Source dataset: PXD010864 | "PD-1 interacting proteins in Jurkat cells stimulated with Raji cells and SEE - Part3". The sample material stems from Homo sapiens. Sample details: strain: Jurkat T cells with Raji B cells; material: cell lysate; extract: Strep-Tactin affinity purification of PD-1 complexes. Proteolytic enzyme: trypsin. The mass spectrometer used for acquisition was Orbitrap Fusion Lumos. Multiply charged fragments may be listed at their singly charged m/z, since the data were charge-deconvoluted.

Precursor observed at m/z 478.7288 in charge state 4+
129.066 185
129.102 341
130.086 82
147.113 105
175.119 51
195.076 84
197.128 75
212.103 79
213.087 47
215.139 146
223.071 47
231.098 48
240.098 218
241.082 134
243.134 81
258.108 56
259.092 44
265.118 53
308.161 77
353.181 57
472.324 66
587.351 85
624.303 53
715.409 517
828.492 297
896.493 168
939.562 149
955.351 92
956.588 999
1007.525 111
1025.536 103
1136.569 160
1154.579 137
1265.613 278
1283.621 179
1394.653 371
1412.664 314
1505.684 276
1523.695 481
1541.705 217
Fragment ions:
y1 147.113
y7 896.493
y8 1025.536
y9 1154.579
y10 1283.621
y11 1412.664
y12 1541.705
b2 258.108
y1-H2O 129.102
y1-NH3 130.086
y8-H2O 1007.525
y9-H2O 1136.569
y10-H2O 1265.613
y11-H2O 1394.653
y12-H2O 1523.695
b2-H2O 240.098
b2-NH3 241.082
b3-H2O 353.181
int LE-CO 215.139
int EE-CO 231.098
int LE 243.134
int EE 259.092
Best hit: EQLEEEEEAKH[Carbamidomethyl]NLEK - about even; EQLEEEEEAK[Carbamidomethyl]HNLEK - less likely; EQLEEEEEAKHNLE[Carbamidomethyl]K - less likely